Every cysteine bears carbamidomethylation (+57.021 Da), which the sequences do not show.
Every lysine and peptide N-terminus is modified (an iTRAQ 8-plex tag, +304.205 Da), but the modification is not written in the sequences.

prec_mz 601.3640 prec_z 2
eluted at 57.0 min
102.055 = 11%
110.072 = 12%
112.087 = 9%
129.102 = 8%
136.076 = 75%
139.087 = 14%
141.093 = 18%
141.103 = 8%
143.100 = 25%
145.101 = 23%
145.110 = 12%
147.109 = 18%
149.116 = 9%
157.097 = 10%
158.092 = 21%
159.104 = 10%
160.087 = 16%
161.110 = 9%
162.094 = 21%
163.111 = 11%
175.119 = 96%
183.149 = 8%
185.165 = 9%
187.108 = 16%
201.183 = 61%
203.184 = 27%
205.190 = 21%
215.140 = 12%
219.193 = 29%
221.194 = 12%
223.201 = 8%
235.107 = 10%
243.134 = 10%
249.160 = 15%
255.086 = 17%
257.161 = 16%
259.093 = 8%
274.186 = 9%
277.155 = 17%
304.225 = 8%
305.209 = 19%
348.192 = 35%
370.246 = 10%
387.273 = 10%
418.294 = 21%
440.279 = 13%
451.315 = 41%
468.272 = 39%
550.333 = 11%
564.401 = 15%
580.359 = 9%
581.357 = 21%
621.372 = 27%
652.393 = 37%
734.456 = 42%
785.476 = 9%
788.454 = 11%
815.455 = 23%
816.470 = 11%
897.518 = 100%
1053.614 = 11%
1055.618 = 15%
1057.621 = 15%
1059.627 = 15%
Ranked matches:
* YIAYLVR, probability 99%
Elemental formula: C51[13C]7H92N13[15N]O13
Error: -3.2 ppm
Bonds covered: 6 of 6
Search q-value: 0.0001
Protein match: Collagen alpha-3(VI) chain (COL6A3, P12111)
Residues: 2641-2647
Organism: Homo sapiens
Observed mass: 1200.713 Da
Stretches of unproven order: none
Peak identities: 112.087 imm R-NH3 | 136.076 imm Y | 158.092 y1-NH3 | 175.119 y1 | 257.161 y2-NH3 | 274.186 y2 | 305.209 intact tag | 348.192 int IAY | 370.246 y3-NH3 | 387.273 y3 | 440.279 a1 | 468.272 b1 | 550.333 y4 | 581.357 b2 | 621.372 y5 | 652.393 b3 | 734.456 y6 | 815.455 b4

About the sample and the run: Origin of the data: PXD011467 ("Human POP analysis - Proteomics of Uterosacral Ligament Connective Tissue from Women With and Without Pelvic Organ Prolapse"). Source species: Homo sapiens. Recorded for this sample: material: uterosacral ligament connective tissue. Enzyme: trypsin. Tandem mass spectra were obtained on Q Exactive.